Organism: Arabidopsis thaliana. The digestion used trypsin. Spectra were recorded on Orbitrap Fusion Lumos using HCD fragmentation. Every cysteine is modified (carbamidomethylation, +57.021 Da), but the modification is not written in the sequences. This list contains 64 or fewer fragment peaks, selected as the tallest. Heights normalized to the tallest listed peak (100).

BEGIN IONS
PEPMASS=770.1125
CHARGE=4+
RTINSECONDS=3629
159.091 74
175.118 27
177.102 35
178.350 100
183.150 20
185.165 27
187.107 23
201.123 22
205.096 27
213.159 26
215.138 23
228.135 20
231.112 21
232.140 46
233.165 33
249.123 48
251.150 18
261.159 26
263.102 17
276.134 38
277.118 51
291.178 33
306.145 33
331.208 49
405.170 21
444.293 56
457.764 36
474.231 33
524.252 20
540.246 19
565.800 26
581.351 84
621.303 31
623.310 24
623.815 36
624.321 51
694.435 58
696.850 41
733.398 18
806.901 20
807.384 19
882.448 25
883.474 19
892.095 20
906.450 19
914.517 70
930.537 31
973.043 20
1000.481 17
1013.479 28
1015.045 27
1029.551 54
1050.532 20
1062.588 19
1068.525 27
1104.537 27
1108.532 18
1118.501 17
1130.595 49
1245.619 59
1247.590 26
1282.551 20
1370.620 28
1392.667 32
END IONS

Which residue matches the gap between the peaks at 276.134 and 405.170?
That is a gap of 129.036, so it matches glutamate (E) (residue mass 129.043).

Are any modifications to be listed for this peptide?
Negative.

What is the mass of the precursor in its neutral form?
Neutral mass = 4 × (m/z − 1.00728) = 3076.421 Da.

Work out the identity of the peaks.
159.091 = imm(W), 175.118 = y(1), 177.102 = GF-CO internal, 185.165 = LV-CO internal, 205.096 = GF internal, 213.159 = LV internal, 232.140 = y(2), 249.123 = FE-CO internal, 251.150 = LH internal, 263.102 = FD internal, 276.134 = b(3), 277.118 = FE internal, 291.178 = y(5)²⁺, 331.208 = y(3), 405.170 = b(4), 444.293 = y(4), 457.764 = y(8)²⁺, 540.246 = b(9)²⁺, 565.800 = y(10)²⁺, 581.351 = y(5), 623.310 = y(11)²⁺, 623.815 = y(11)²⁺+i, 624.321 = y(11)²⁺+2i, 694.435 = y(6), 696.850 = y(12)²⁺, 806.901 = y(14)²⁺, 914.517 = y(8), 1029.551 = y(9), 1068.525 = y(19)²⁺, 1130.595 = y(10), 1245.619 = y(11), 1392.667 = y(12)

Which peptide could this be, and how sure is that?
AGFEFGWFHTGDIGYFDTDGYLHLVGR - almost certain, 99%

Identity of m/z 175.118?
That's y(1) at m/z 175.118, in other words the last residue (R), charge 1+.

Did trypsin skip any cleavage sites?
Zero missed sites.